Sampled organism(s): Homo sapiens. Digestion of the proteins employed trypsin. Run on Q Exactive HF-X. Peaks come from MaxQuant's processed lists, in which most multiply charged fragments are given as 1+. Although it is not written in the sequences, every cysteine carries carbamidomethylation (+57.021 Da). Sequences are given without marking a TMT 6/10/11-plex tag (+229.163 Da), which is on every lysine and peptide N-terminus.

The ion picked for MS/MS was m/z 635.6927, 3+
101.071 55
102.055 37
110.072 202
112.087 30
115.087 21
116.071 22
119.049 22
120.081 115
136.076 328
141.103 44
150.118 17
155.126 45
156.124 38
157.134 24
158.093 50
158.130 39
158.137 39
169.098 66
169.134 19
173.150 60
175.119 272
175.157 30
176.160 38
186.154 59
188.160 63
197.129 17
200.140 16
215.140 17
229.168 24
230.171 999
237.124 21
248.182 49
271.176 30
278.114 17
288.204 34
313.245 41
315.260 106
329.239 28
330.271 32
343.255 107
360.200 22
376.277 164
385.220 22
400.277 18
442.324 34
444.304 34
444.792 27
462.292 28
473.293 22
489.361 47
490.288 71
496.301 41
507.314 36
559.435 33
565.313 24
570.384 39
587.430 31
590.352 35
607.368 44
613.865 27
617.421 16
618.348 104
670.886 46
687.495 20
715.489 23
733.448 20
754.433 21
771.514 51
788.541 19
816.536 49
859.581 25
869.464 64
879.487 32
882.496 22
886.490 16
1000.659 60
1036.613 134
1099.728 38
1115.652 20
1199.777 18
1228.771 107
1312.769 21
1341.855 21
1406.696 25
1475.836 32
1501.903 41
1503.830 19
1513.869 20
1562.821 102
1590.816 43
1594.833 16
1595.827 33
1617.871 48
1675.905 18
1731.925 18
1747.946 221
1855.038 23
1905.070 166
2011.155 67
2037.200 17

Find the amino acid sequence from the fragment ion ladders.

The precursor at m/z 635.6927, charge 3+, has a neutral mass of 1904.056 Da.

The y-ion series, read from the C-terminus, with a start of 19.018 (water plus a proton):
y1 175.119: +156.101 = R
y2 288.204: +113.085 = L/I
y4 565.313: +277.109 = perhaps N + Y (order unknown)
y6 1036.613: +471.300 = perhaps K(+229.16) + N (order unknown)
y? 1562.821: +526.208 = a gap, left open
MH+ exceeds the last y ion by 342.24, corresponding to L/I with the terminal +229.16

b ions: N-terminus first, starting mass one proton (1.007):
b1 343.255: +342.248 = L/I with the terminal +229.16
b2 444.304: +101.049 = T
b3 607.368: +163.064 = Y
b4 754.433: +147.065 = F
b5 869.464: +115.031 = D
b? 1503.830: +634.366 = a gap, left open
b? 1617.871: +114.041 = N
Remainder from the last b ion to MH+ minus water: 269.18 = perhaps L/I + R (order unknown)

Joining the ladders at b 1503.830 and y 565.313: 163.07 = Y

The steps fix LTYFD[471.300 Da]YNLR, where a mass stands for residues that they leave open. Read L as L or I.

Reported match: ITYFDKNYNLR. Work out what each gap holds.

The gap of 471.300 is K(+229.16)N, calculated 471.301.
Its calculated mass is 1904.056 Da, and the precursor gives 1904.056.

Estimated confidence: very high
Annotation:
| m/z | ion |
|---|---|
| 112.087 | imm R-NH3 |
| 120.081 | imm F |
| 136.076 | imm Y |
| 158.093 | y1-NH3 |
| 175.119 | y1 |
| 230.171 | cleaved tag |
| 271.176 | y2-NH3 |
| 288.204 | y2 |
| 315.260 | a1 |
| 343.255 | b1 |
| 385.220 | y3-NH3 |
| 444.304 | b2 |
| 565.313 | y4 |
| 607.368 | b3 |
| 613.865 | b6^2 |
| 670.886 | b7^2 |
| 754.433 | b4 |
| 869.464 | b5 |
| 1036.613 | y6 |
| 1475.836 | a8 |
| 1503.830 | b8 |
| 1562.821 | y10 |
| 1617.871 | b9 |
| 1905.070 | precursor |